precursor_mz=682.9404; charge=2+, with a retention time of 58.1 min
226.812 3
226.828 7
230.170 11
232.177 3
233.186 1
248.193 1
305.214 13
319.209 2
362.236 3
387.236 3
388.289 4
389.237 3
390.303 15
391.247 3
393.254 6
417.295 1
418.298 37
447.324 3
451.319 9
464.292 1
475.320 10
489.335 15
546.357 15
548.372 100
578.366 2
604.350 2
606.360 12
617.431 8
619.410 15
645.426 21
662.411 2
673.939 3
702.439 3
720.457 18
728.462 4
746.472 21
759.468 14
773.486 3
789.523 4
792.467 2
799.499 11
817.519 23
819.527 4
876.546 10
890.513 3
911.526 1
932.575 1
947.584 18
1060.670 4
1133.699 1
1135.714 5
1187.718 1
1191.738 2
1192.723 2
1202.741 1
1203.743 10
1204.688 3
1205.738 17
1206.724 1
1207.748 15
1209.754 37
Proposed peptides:
#1 [+304.2071]-IAGVTAPK[+304.2071]: near certain
PTMs: a TMTpro tag on the N-terminus and a TMTpro tag on K8
Formula: C50[13C]14H111N11[15N]4O16
Calculated mass: 1363.8684 Da
Precursor mass error: -1.6 ppm
Intensity explained: 59%
Bond coverage: 7 of 7
Order taken from the database: none
Peak labels:
- 305.21: intact tag
- 390.30: a1
- 418.30: b1
- 451.32: y1
- 489.34: b2
- 546.36: b3
- 548.37: y2
- 617.43: a4
- 619.41: y3
- 645.43: b4
- 673.94: prec-18^2
- 720.46: y4
- 728.46: b5-18
- 746.47: b5
- 799.50: b6-18
- 819.53: y5
- 876.55: y6
- 947.58: y7

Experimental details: Proteolysis was carried out with trypsin. The measurements were made on Orbitrap Fusion Lumos.